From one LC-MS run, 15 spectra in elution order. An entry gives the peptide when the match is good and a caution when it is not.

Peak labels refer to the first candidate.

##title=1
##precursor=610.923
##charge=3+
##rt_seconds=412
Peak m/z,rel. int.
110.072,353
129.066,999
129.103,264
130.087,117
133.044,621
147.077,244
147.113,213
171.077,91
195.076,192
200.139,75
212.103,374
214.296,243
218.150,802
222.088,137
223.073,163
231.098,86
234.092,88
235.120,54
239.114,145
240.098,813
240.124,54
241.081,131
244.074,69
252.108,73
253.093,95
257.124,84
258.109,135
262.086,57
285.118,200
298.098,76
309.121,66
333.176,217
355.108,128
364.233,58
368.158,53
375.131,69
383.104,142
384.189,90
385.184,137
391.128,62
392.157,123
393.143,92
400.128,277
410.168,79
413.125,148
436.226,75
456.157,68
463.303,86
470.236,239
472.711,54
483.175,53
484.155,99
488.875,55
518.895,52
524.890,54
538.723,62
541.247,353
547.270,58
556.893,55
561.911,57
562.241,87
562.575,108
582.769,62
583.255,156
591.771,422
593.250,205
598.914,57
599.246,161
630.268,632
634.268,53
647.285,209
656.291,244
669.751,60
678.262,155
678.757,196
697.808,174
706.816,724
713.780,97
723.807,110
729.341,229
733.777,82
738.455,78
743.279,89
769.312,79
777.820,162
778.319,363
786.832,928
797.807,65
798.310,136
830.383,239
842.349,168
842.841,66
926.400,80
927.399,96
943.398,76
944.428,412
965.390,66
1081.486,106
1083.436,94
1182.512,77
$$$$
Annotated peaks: {"y1": 147.11, "y2": 218.15, "y3": 333.18, "y4": 470.24, "y5": 630.27, "y6": 729.34, "y7": 830.38, "y8": 944.43, "y8++": 472.71, "y9": 1081.49, "y9++": 541.25, "y10++": 591.77, "y11++": 656.29, "y12++": 706.82, "y13++": 786.83, "y13+++": 524.89, "b2": 258.11, "y1-H2O": 129.10, "y1-NH3": 130.09, "y2-H2O": 200.14, "y8-NH3": 927.40, "y10-H2O++": 582.77, "y10-NH3++": 583.26, "y11-H2O++": 647.29, "y12-H2O++": 697.81, "y13-H2O++": 777.82, "y13-NH3++": 778.32, "y14-NH3++": 842.35, "b2-H2O": 240.10, "b2-NH3": 241.08, "b3-H2O": 400.13, "b13-H2O++": 797.81, "internal TE": 231.10, "internal C(+57.02)T-CO": 234.09, "internal TH": 239.11, "internal C(+57.02)T-H2O": 244.07, "internal HN": 252.11, "internal HD": 253.09, "internal C(+57.02)T": 262.09, "internal C(+57.02)H": 298.10, "internal ETH": 368.16, "internal C(+57.02)TE": 391.13, "internal C(+57.02)HD": 413.13, "immonium H": 110.07, "immonium C(cam)": 133.04, "b13-H2O++ M+1": 798.31}
Candidate peptides:
  EQC(+57.02)TETHNTVC(+57.02)HDAK via the M+1 peak [0.99]
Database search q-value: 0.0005

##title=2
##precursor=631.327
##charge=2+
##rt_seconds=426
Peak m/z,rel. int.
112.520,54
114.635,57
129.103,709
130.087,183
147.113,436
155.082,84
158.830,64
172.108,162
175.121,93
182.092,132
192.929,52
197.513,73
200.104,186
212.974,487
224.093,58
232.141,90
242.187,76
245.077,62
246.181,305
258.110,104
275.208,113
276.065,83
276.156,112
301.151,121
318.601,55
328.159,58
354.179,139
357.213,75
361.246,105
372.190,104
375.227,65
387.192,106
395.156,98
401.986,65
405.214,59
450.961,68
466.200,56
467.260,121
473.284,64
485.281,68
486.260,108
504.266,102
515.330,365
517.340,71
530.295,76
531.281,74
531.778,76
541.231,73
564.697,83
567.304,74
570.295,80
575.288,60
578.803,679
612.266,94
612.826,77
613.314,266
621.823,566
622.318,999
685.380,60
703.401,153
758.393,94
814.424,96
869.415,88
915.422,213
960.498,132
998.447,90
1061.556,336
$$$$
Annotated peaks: {"y1": 147.11, "y2": 246.18, "y3": 375.23, "y4": 504.27, "y6": 703.40, "y8": 960.50, "y9": 1061.56, "y9++": 531.28, "b2": 200.10, "b3": 301.15, "y1-H2O": 129.10, "y1-NH3": 130.09, "y3-H2O": 357.21, "y4-H2O": 486.26, "y6-H2O": 685.38, "y7-NH3": 814.42, "b2-H2O": 182.09, "b5-NH3": 541.23, "b6-NH3": 612.27, "b8-NH3": 869.42, "b9-NH3": 998.45, "a2": 172.11, "prec-H2O++": 621.82, "prec-NH3++": 622.32, "internal EQ": 258.11, "internal KEE": 387.19, "y9++ M+1": 531.78}
Candidate peptides:
  QATEQAKEEVK via the M+1 peak [0.99]
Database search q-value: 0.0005

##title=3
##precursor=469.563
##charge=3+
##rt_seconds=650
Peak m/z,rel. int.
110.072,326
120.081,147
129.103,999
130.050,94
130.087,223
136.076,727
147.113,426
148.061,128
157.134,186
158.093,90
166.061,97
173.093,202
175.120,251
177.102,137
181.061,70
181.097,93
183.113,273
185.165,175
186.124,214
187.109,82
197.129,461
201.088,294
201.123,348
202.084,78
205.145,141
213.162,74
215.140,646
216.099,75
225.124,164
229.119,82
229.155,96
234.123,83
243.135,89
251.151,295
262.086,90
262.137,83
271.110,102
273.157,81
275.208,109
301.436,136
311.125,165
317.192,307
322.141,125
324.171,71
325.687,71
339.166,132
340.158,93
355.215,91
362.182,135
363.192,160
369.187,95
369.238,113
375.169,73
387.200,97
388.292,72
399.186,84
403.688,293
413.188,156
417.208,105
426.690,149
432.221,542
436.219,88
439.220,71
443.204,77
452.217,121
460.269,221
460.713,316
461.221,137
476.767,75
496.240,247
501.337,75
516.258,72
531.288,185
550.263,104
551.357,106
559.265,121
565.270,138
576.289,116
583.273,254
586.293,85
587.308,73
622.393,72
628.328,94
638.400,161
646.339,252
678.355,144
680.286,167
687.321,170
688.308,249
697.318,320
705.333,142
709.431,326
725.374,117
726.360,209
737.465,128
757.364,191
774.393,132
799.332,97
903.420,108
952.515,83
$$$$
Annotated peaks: {"y1": 175.12, "y3": 317.19, "y4": 432.22, "y5": 531.29, "y8": 903.42, "y8++": 452.22, "y9++": 516.26, "b3": 375.17, "y1-NH3": 158.09, "y8-H2O++": 443.20, "immonium Y": 136.08}
Candidate peptides:
  NPYKQEDVDAAR via the M+1 peak [0.75]

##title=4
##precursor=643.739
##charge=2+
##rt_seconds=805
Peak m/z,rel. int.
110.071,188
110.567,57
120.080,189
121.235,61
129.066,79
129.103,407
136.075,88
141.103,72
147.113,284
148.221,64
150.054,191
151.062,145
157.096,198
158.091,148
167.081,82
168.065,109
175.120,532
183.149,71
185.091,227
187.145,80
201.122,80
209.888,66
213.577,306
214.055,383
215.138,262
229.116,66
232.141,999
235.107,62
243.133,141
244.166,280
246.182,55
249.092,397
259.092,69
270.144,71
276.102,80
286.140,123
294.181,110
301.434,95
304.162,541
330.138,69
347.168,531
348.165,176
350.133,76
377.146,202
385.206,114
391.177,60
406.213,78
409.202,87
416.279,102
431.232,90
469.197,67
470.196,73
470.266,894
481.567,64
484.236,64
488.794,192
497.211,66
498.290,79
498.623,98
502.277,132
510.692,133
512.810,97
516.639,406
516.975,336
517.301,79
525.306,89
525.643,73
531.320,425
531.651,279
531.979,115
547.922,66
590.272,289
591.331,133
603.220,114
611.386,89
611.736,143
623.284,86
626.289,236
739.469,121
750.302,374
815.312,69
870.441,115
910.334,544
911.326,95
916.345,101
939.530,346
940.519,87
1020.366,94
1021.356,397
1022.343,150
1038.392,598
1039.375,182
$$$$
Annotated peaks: {"y1": 175.12, "y2": 232.14, "y3": 347.17, "y5": 590.27, "y6": 750.30, "y7": 910.33, "y8": 1038.39, "b2": 249.09, "y1-NH3": 158.09, "y3-NH3": 330.14, "b2-CH4SO": 185.09}
Candidate peptides:
  TM(+15.99)QC(+57.02)C(+57.02)GWN(+0.98)GR [0.99]
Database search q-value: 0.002

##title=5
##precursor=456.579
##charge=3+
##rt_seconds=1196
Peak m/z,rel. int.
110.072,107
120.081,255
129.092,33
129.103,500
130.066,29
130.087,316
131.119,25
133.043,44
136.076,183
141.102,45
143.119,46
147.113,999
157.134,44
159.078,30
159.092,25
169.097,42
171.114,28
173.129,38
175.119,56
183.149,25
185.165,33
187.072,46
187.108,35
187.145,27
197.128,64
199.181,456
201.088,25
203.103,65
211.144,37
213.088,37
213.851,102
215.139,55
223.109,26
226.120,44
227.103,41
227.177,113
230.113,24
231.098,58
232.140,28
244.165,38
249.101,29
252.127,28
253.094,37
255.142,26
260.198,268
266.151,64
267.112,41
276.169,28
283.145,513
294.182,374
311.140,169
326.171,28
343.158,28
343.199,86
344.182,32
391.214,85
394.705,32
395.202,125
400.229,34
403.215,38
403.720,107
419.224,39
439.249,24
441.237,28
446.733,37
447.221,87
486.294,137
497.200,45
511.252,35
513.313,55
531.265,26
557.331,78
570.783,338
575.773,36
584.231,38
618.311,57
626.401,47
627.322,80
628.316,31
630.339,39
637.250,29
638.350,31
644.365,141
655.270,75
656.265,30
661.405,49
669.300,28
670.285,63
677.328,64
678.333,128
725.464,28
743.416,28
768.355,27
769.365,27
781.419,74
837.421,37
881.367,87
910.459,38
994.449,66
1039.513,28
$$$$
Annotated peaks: {"y1": 147.11, "y2": 260.20, "y4": 486.29, "y5": 557.33, "y6": 644.37, "y7": 781.42, "y7++": 391.21, "y8": 910.46, "y9": 1039.51, "y10++": 570.78, "y11++": 627.32, "b2": 227.18, "y1-H2O": 129.10, "y1-NH3": 130.09, "y8-H2O++": 446.73, "y8-NH3++": 447.22, "y9-H2O++": 511.25, "a2": 199.18, "internal AP-CO": 141.10, "internal SA": 159.08, "internal AP": 169.10, "internal LT-CO": 187.15, "internal LT-H2O": 197.13, "internal TE-CO": 203.10, "internal TE-H2O": 213.09, "internal LT": 215.14, "internal PE": 227.10, "internal TE": 231.10, "internal EH-H2O": 249.10, "internal EH": 267.11, "internal LTE-H2O": 326.17, "internal LTE": 344.18, "internal TEEH": 497.20, "immonium H": 110.07}
Candidate peptides:
  LLTEEHSAPEIK via the M+1 peak [0.99]
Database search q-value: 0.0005

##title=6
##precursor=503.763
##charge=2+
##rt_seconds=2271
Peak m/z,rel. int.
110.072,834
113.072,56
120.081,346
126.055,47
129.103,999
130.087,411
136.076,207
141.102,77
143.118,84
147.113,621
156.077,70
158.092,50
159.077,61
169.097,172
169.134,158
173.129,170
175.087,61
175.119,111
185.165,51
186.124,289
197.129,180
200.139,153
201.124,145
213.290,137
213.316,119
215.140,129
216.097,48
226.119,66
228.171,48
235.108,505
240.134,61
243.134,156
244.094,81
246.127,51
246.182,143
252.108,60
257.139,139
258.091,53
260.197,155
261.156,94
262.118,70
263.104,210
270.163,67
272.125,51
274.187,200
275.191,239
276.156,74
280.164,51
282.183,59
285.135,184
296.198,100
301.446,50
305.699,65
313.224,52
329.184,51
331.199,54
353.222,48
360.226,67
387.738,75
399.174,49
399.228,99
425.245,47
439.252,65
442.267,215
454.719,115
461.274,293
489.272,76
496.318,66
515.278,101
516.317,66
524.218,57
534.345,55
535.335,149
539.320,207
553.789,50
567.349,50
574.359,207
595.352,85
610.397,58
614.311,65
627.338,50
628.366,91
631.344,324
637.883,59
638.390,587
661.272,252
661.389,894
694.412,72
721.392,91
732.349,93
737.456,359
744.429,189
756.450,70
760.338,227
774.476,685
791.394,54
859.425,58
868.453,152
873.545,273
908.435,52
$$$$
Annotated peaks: {"y1": 147.11, "y2": 246.18, "y6": 721.39, "y7": 868.45, "b2": 285.14, "b3": 399.17, "b5": 661.27, "b6": 760.34, "b7": 859.43, "y1-H2O": 129.10, "y1-NH3": 130.09, "y2-H2O": 228.17, "y4-H2O": 442.27, "a2": 257.14, "a6": 732.35, "internal FNFD": 524.22, "immonium H": 110.07, "immonium F": 120.08}
Candidate peptides:
  HFNFDVVK via the M+1 peak [0.98]
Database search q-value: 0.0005

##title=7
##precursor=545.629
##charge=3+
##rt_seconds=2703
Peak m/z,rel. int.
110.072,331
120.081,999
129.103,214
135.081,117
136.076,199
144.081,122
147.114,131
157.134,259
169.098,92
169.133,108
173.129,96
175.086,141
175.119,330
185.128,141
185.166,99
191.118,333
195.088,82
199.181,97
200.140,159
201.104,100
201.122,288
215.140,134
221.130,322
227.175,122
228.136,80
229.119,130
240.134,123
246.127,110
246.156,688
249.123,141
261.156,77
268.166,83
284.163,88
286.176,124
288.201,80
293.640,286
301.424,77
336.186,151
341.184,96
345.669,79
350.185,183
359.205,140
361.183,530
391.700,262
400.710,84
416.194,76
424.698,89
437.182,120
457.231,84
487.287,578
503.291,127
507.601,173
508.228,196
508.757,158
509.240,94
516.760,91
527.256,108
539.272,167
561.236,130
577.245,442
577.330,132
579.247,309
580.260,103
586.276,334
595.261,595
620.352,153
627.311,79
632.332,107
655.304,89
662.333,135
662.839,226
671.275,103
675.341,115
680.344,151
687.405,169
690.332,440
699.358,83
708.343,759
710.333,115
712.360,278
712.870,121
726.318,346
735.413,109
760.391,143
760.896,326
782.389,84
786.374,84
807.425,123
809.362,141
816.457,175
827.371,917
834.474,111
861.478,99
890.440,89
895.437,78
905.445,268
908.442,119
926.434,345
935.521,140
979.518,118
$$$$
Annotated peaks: {"y1": 147.11, "y5": 487.29, "y7": 687.41, "y8": 834.47, "y9": 935.52, "b3": 457.23, "b3++": 229.12, "b4": 586.28, "b4++": 293.64, "b5": 699.36, "b5++": 350.19, "b6++": 400.71, "y1-H2O": 129.10, "y8-H2O": 816.46, "b6-H2O": 782.39, "b6-H2O++": 391.70, "b8-H2O++": 508.76, "b8-NH3++": 509.24, "internal PAA": 240.13, "internal PAAT": 341.18, "immonium H": 110.07, "immonium F": 120.08, "immonium Y": 136.08}
Candidate peptides:
  RYHEITFSIPAATK via the M+1 peak [0.99]
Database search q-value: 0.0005

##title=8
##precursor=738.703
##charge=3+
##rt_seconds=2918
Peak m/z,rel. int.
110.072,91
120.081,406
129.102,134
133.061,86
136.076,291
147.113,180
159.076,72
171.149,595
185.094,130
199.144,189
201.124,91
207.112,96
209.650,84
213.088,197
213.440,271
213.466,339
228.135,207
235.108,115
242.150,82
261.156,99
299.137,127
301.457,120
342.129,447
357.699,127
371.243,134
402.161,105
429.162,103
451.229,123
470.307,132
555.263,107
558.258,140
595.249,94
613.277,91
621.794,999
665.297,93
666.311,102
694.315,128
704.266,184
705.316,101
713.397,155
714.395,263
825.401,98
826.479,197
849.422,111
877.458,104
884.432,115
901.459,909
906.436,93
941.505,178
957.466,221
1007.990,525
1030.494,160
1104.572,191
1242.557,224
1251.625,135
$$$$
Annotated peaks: {"y3": 371.24, "y4": 470.31, "y6": 713.40, "y7": 826.48, "y8": 941.51, "y9": 1104.57, "y10": 1251.63, "y14++": 849.42, "y16++": 957.47, "y17++": 1007.99, "b2": 199.14, "b8": 825.40, "b10++": 555.26, "b12++": 694.32, "a2": 171.15, "immonium H": 110.07, "immonium F": 120.08, "immonium Y": 136.08, "y6 M+1": 714.40}
Candidate peptides:
  VVTTDHATHFYDINEVPVR via the M+1 peak [0.99]
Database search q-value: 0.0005

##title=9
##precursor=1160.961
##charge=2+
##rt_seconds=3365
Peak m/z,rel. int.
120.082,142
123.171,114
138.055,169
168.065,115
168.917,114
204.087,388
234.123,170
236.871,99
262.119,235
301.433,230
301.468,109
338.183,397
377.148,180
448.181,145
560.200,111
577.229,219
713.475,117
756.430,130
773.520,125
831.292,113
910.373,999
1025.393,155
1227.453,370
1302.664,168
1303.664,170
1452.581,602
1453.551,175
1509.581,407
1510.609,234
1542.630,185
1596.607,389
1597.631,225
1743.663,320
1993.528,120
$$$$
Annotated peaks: {"y2": 338.18, "y7": 910.37, "y8": 1025.39, "y10": 1227.45, "y13": 1452.58, "y14": 1509.58, "y15": 1596.61, "y16": 1743.66, "b2": 262.12, "b3": 377.15, "b4": 448.18, "b5": 577.23, "b5-NH3": 560.20, "a2": 234.12, "immonium F": 120.08}
Candidate peptides:
  NFDAEFSGPGASDDPC(+57.02)AEDYR via the M+1 peak [0.99]
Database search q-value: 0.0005

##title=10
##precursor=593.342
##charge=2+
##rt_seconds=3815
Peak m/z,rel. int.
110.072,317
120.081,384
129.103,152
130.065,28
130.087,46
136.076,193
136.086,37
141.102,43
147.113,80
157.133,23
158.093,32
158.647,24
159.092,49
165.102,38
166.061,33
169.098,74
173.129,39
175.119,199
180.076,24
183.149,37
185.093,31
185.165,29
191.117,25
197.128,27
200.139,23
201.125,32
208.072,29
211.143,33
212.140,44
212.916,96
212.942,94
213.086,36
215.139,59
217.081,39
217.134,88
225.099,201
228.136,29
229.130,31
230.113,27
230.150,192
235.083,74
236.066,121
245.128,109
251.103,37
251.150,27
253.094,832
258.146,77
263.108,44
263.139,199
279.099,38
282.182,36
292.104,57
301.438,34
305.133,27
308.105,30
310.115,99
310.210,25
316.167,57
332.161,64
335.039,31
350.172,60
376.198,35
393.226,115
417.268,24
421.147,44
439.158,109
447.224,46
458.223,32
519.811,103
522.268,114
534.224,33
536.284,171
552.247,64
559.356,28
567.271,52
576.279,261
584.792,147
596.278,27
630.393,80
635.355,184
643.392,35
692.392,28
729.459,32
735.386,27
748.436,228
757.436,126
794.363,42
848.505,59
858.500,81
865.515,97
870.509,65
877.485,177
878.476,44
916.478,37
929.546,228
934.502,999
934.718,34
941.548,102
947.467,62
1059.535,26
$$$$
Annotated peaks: {"y1": 175.12, "y5": 643.39, "y6": 757.44, "y7": 870.51, "y8": 941.55, "y9++": 519.81, "b2": 245.13, "b3": 316.17, "y1-NH3": 158.09, "a2": 217.13, "immonium F": 120.08}
Candidate peptides:
  FPAINNLIQR [0.75]

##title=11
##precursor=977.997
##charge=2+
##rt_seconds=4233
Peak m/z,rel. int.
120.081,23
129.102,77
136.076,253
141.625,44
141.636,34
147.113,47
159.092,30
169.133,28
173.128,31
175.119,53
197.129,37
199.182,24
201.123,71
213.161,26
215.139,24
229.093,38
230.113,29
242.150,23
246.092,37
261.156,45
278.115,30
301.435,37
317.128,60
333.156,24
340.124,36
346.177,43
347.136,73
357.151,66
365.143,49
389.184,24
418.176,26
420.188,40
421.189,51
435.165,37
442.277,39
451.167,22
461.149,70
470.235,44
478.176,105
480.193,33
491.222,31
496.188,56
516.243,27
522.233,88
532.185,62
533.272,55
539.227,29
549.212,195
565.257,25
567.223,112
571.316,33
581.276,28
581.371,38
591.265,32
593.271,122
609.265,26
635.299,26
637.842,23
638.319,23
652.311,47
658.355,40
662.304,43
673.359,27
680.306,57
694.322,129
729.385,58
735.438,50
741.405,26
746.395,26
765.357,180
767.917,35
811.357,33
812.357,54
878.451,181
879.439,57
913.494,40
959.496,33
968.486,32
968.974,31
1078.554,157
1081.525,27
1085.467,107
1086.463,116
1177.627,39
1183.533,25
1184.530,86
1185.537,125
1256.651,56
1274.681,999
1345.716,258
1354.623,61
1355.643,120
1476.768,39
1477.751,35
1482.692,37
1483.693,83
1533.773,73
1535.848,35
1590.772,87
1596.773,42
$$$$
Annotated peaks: {"y1": 147.11, "y2": 261.16, "y3": 421.19, "y4": 522.23, "y5": 593.27, "y6": 694.32, "y7": 765.36, "y8": 878.45, "y10": 1078.55, "y11": 1177.63, "y12": 1274.68, "y12++": 637.84, "y13": 1345.72, "y13++": 673.36, "y14": 1476.77, "b2": 201.12, "b6": 609.27, "b7": 680.31, "y1-H2O": 129.10, "y9-H2O": 959.50, "y12-H2O": 1256.65, "b3-H2O": 346.18, "b6-H2O": 591.27, "b7-H2O": 662.30, "a2": 173.13, "a6": 581.28, "a7": 652.31, "prec-H2O++": 968.49, "prec-NH3++": 968.97, "internal PV-CO": 169.13, "internal PV": 197.13, "internal VL": 213.16, "internal GGM": 246.09, "internal YGG": 278.12, "internal GGMA": 317.13, "internal SYGG": 365.14, "immonium Y": 136.08}
Candidate peptides:
  ISYGGMAPVTVLATATC(+57.02)NK via the M+1 peak [0.99]
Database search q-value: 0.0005

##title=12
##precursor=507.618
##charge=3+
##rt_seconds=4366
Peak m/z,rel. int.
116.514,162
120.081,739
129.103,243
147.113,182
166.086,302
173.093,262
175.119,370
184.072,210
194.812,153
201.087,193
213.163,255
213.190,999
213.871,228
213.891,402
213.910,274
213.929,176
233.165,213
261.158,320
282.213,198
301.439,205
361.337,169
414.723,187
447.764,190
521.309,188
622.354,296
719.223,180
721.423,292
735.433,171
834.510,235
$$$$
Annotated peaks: {"y1": 147.11, "y2": 261.16, "y4": 521.31, "y5": 622.35, "y6": 721.42, "y7": 834.51, "b2": 201.09, "y1-H2O": 129.10, "a2": 173.09, "immonium F": 120.08}
Candidate peptides:
  AETGDVIIVTFLNK via the M+1 peak [0.99]
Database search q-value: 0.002

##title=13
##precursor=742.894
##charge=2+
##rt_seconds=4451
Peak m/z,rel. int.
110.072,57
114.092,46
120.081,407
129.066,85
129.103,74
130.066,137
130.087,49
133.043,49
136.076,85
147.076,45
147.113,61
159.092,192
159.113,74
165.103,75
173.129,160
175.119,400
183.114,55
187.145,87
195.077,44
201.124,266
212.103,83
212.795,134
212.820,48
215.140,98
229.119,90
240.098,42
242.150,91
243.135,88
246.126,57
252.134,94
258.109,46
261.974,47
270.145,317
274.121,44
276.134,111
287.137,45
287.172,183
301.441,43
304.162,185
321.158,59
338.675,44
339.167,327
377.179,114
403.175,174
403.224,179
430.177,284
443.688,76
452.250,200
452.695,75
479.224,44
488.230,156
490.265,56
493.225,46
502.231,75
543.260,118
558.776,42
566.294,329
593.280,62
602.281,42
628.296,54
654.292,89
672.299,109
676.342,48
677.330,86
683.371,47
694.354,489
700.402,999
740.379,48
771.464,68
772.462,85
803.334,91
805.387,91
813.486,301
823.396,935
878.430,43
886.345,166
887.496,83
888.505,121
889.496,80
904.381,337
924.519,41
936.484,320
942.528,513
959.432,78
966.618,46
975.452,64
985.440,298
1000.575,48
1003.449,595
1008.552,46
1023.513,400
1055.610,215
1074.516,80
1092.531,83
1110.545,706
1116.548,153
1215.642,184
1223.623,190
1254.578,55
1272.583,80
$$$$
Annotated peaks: {"y1": 175.12, "y3": 377.18, "y4": 490.27, "y6": 700.40, "y7": 813.49, "y8": 942.53, "y9": 1055.61, "y10": 1215.64, "b2": 270.15, "b3": 430.18, "b4": 543.26, "b5": 672.30, "y6-NH3": 683.37, "y8-H2O": 924.52, "b2-H2O": 252.13, "b5-H2O": 654.29, "a1": 114.09, "a2": 242.15, "immonium C(cam)": 133.04}
Candidate peptides:
  (+27.99)-LQC(+57.02)LEIPILSDR [0.85]
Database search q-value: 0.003

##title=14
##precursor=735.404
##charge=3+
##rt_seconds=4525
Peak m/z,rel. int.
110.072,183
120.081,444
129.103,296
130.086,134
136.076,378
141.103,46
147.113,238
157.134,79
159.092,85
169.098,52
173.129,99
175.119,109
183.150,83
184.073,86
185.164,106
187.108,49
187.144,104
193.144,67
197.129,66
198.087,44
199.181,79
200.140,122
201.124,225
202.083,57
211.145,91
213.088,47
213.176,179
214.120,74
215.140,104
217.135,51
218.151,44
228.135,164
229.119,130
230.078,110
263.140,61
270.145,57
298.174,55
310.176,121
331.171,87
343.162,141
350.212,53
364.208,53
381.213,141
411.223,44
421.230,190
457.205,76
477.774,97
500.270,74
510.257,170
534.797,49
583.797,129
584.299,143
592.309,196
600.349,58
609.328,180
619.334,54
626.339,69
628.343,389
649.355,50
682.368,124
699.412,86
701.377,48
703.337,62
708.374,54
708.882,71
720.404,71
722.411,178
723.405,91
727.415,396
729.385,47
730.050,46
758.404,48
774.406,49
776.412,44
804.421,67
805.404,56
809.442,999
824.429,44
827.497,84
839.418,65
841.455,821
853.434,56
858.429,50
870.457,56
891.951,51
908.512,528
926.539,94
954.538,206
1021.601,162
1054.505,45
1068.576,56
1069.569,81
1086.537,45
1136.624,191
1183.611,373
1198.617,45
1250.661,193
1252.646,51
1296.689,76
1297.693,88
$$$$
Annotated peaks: {"y1": 147.11, "y2": 310.18, "y3": 381.21, "y4": 510.26, "y5": 609.33, "y6": 722.41, "y7": 809.44, "y8": 908.51, "y9": 1021.60, "y10": 1136.62, "y11": 1250.66, "b3": 331.17, "b6": 628.34, "b7": 727.42, "b7++": 364.21, "b8": 841.46, "b8++": 421.23, "b9": 954.54, "b9++": 477.77, "b10": 1068.58, "b10++": 534.80, "b11": 1183.61, "b11++": 592.31, "b12": 1296.69, "y1-H2O": 129.10, "y1-NH3": 130.09, "b8-NH3": 824.43, "b11-NH3++": 583.80, "a6": 600.35, "a7": 699.41, "a9": 926.54, "internal VS-H2O": 169.10, "internal TV-CO": 173.13, "internal VS": 187.11, "internal NI-CO": 200.14, "internal TV": 201.12, "internal ND-CO": 202.08, "internal VN": 214.12, "internal NI": 228.14, "internal DL": 229.12, "internal ND": 230.08, "internal IND": 343.16, "internal NIND": 457.21, "immonium Y": 136.08, "b11-NH3++ M+1": 584.30, "b12 M+1": 1297.69}
Candidate peptides:
  SSRPTVVNINDLVSLVEAYK [0.99]
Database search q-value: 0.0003

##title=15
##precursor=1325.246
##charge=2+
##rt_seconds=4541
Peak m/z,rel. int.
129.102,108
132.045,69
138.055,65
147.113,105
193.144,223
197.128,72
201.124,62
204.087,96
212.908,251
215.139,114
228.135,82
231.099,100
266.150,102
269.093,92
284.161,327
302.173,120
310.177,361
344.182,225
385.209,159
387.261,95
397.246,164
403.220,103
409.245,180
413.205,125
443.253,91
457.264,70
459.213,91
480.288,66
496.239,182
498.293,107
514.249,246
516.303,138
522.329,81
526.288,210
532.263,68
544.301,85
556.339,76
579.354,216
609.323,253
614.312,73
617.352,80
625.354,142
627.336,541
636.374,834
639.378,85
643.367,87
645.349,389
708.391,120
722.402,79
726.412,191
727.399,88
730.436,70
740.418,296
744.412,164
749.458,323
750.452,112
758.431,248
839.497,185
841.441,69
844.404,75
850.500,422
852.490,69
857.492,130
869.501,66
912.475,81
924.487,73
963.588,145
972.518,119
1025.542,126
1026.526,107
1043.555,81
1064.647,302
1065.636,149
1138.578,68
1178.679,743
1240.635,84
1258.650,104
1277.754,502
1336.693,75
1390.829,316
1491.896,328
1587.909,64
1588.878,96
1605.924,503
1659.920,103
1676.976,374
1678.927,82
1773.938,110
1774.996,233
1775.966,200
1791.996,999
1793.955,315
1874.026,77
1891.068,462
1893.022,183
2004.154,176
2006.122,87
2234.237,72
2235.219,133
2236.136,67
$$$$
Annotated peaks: {"y1": 147.11, "y2": 310.18, "y3": 409.25, "y4": 522.33, "y5": 579.35, "y6": 636.37, "y7": 749.46, "y8": 850.50, "y9": 963.59, "y10": 1064.65, "y11": 1178.68, "y12": 1277.75, "y12++": 639.38, "y13": 1390.83, "y14": 1491.90, "y15": 1605.92, "y16": 1676.98, "y17": 1792.00, "y18": 1891.07, "y19": 2004.15, "y21": 2234.24, "b2": 215.14, "b3": 302.17, "b5": 516.30, "b6": 645.35, "b7": 758.43, "b8": 857.49, "b9": 972.52, "b10": 1043.56, "b12": 1258.65, "y1-H2O": 129.10, "y15-H2O": 1587.91, "y15-NH3": 1588.88, "y16-NH3": 1659.92, "y18-NH3": 1874.03, "b2-H2O": 197.13, "b3-H2O": 284.16, "b4-H2O": 397.25, "b5-H2O": 498.29, "b6-H2O": 627.34, "b7-H2O": 740.42, "b8-H2O": 839.50, "b10-H2O": 1025.54, "b12-H2O": 1240.64, "a6": 617.35, "a7": 730.44, "internal SI": 201.12, "internal LGG": 228.14, "internal TE": 231.10, "internal ITE": 344.18, "internal TSIT": 403.22, "internal TELV": 443.25, "internal ITEL": 457.26}
Candidate peptides:
  ITSITELVDANTLVNTLTLGGLVYK via the M+1 peak [0.99]
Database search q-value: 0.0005

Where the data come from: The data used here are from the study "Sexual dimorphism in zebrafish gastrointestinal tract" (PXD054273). The sample material stems from Danio rerio. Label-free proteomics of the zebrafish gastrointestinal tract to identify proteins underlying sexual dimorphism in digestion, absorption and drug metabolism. GI tract homogenized in 1% SDS with sonication; proteins run ~2 cm into 12% SDS-PAGE, in-gel reduction, alkylation and trypsin digestion; peptides extracted with formic acid/acetonitrile; label-free LC-MS/MS on Q Exactive HF. The sample: material: gastrointestinal tract. The digest was prepared with trypsin. Spectra from Q Exactive HF, fragmentation method HCD.